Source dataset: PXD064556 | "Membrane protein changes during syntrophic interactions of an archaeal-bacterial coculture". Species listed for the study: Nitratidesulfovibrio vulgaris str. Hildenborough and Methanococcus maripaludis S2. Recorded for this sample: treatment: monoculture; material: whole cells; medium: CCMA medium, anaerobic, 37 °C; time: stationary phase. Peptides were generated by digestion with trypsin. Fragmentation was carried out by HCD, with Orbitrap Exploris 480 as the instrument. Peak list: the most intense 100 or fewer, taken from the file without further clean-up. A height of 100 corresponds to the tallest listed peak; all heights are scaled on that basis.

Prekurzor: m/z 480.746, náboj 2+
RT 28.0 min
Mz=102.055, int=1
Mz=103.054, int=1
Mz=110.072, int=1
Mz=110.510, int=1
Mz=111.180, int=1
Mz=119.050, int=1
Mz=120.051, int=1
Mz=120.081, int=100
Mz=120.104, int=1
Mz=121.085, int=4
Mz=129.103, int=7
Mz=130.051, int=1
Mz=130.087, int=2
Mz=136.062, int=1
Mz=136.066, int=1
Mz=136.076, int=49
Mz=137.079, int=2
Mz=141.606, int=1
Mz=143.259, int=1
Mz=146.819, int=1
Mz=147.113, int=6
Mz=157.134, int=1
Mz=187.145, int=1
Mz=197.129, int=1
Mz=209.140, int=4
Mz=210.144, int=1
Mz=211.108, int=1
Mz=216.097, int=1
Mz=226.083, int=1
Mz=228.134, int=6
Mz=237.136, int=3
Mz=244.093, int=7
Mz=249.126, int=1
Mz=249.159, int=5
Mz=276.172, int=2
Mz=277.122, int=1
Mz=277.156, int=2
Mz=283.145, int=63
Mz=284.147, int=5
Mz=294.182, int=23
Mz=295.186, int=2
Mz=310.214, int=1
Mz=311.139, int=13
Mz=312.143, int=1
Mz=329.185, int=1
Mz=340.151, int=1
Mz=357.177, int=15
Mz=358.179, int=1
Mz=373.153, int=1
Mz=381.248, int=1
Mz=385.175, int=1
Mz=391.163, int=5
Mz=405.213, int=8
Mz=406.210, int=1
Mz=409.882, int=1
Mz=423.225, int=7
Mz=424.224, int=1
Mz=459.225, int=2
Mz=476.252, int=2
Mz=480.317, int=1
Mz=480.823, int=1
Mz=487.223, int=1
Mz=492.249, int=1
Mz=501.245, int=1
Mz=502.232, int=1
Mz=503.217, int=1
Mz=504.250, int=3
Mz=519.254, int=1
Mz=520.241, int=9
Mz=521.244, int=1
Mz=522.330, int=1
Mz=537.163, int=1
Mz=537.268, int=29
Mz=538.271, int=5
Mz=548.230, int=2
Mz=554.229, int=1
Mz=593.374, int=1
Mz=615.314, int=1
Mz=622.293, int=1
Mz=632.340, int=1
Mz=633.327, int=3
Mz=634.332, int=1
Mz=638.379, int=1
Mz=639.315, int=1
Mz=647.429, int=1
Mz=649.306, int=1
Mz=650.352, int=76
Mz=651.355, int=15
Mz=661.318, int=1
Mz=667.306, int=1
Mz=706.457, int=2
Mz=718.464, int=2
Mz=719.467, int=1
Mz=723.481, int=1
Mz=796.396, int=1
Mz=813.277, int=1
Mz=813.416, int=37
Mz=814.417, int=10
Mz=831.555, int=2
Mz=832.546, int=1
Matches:
1) FYINEFK (confidence 99%)
Modified residues: none | Elemental formula: C48H65N9O12 | Explained intensity: 90% | Bonds covered: 6 of 6 | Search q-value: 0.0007 | Protein match: Histidine--tRNA ligase (hisS, P60921) | Residues: 85-91 | Species: Methanococcus maripaludis | Observed mass: 959.477 Da
What each peak is: 120.08 immonium F | 650.35 y5+ | 283.15 a2+ | 136.08 immonium Y | 813.42 y6+ | 537.27 y4+ | 294.18 y2+ | 651.36 y5+ isotope | 357.18 int INE | 311.14 b2+ | 814.42 y6+ isotope | 520.24 y4-NH3+ | 405.21 y3-H2O+ | 244.09 int NE | 423.23 y3+ | 129.10 y1-H2O+ | 228.13 int IN | 147.11 y1+ | 284.15 a2+ isotope | 538.27 y4+ isotope | 391.16 int NEF | 121.09 immonium F isotope | 504.25 int INEF | 633.33 y5-NH3+ | 130.09 y1-NH3+ | 276.17 y2-H2O+ | 295.19 y2+ isotope | 137.08 immonium Y isotope | 277.16 y2-NH3+ | 312.14 b2+ isotope | 424.22 y3+ isotope | 521.24 y4-NH3+ isotope | 358.18 int INE isotope | 796.40 y6-NH3+ | 667.31 b5+ | 406.21 b3-H2O+ | 226.08 int NE-H2O | 639.32 a5+ | 102.06 immonium E | 216.10 int NE-CO | 634.33 y5-NH3+ isotope | 519.25 y4-H2O+ | 632.34 y5-H2O+ | 373.15 int NEF-H2O